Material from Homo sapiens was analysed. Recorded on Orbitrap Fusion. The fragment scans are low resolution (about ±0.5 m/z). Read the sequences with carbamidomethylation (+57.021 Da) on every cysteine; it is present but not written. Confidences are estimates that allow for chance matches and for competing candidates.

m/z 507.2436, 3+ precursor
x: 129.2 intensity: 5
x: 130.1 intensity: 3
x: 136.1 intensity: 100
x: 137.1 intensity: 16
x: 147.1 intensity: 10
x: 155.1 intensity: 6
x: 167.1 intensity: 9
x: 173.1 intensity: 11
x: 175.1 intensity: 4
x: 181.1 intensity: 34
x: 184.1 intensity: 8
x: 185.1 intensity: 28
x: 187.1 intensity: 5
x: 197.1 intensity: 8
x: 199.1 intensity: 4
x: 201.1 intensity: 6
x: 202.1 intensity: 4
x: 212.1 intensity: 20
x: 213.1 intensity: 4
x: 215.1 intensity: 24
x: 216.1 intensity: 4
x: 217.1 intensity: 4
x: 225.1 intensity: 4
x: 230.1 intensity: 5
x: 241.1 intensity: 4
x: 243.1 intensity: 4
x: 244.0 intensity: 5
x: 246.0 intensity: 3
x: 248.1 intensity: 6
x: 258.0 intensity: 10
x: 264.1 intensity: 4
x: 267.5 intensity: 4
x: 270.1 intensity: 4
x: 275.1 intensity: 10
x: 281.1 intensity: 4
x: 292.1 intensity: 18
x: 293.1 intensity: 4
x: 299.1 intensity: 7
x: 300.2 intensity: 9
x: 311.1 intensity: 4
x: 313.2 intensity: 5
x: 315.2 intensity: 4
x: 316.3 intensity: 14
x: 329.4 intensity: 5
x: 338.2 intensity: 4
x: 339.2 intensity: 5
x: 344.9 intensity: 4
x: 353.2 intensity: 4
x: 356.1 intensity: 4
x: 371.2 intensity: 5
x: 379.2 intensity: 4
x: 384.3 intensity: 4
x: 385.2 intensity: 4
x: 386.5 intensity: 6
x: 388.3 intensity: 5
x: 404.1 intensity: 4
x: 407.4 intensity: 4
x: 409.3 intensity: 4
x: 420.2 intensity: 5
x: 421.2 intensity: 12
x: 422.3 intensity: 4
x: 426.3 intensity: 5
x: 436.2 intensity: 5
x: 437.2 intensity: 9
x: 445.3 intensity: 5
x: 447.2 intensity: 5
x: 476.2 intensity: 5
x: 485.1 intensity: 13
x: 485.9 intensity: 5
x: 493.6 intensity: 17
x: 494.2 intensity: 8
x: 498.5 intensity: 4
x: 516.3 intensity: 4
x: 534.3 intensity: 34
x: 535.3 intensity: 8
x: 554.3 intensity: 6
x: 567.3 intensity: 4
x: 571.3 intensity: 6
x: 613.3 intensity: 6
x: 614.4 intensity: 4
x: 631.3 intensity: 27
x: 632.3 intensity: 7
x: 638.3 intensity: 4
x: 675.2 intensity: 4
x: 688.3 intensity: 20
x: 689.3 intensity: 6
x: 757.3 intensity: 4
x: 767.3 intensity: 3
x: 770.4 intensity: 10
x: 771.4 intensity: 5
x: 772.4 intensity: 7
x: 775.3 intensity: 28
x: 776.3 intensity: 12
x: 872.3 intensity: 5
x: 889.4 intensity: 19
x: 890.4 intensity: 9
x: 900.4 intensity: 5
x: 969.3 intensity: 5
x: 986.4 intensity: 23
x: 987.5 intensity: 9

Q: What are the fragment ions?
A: 185.1 [y1], 300.2 [y2], 437.2 [y3], 688.3 [y6], 775.3 [y7], 292.1 [b2], 421.2 [b3], 167.1 [y1-H2O], 275.1 [b2-NH3], 264.1 [a2], 316.3 [y5 2+ or b5 2+], 493.6 [y9 2+ or b9 2+], 534.3 [y4 or b4], 631.3 [y5 or b5], 889.4 [y8 or b8], 986.4 [y9 or b9], 136.1 [immonium Y], 422.3 [b3 isotope], 689.3 [y6 isotope], 776.3 [y7 isotope]

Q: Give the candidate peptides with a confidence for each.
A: YQELPNSGPPHDR(+10) (secure, 99%)

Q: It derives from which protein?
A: Interferon-induced, double-stranded RNA-activated protein kinase (EIF2AK2, P19525), residues 27 to 39.

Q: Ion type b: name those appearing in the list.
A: b2 and b3.

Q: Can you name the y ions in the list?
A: y1, y2, y3, y6 and y7.